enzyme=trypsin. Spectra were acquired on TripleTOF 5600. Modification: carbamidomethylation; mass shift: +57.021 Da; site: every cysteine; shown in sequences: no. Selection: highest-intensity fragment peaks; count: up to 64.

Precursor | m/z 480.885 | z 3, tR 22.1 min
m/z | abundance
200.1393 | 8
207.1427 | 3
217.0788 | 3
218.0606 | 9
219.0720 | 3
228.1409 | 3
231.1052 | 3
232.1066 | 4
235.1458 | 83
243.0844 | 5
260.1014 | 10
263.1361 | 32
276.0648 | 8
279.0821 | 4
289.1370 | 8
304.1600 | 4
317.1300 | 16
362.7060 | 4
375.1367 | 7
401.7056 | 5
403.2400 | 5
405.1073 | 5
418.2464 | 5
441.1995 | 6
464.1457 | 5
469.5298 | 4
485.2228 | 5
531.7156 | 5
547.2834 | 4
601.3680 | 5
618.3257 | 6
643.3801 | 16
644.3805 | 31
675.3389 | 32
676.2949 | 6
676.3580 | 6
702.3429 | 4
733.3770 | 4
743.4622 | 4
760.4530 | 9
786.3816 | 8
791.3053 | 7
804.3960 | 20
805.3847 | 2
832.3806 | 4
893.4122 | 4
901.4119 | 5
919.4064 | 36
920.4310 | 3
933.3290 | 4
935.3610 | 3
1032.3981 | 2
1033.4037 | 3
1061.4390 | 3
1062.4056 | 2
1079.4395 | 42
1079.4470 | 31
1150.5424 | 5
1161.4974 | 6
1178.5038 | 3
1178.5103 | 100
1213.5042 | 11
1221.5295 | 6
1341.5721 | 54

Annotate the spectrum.
235.1458 = a2; 263.1361 = b2; 276.0648 = internal CD; 405.1073 = internal CDE; 418.2464 = y3; 531.7156 = y9-NH3 2+; 547.2834 = y4; 618.3257 = y5; 675.3389 = y6; 786.3816 = y7-H2O; 804.3960 = y7; 901.4119 = y8-H2O; 919.4064 = y8; 1061.4390 = y9-H2O; 1062.4056 = y9-NH3; 1079.4395 = y9; 1161.4974 = b10-H2O; 1178.5103 = y10; 1341.5721 = y11

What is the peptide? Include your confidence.
VYVCDEGAERDK - 99%